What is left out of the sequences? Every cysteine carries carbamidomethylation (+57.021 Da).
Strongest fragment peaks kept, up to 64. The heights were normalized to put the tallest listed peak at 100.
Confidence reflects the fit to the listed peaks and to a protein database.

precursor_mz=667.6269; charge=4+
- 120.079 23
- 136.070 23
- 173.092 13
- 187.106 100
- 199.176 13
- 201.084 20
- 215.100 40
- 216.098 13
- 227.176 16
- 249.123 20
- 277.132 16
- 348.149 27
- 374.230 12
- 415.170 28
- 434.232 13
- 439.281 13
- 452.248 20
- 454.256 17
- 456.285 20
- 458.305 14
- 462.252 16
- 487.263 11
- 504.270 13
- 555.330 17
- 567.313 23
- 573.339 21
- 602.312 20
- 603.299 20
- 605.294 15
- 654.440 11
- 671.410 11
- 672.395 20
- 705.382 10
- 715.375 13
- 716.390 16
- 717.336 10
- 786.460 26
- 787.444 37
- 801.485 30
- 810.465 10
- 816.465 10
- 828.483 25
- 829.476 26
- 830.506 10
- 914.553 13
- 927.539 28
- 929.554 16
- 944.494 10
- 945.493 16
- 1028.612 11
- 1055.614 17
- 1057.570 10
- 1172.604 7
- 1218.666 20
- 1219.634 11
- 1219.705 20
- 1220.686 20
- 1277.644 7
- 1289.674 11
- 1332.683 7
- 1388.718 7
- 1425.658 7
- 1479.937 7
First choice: IIFALPGNPVSAVVTCNLFVVPALR, 60%
Neutral mass: 2666.478 Da
Fragment ions: 456.285 y4, 801.485 y7 +FVV, 914.553 y8 +L, 1028.612 y9 +N, 1289.674 y11 +TC, 227.176 b2 +II, 199.176 a2, 120.079 immonium F

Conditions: The biological source of the sample is Homo sapiens. Recorded for this sample: material: induced pluripotent stem cells; strain: 32R1-P32. The protease here was trypsin. The instrument used was TripleTOF 5600.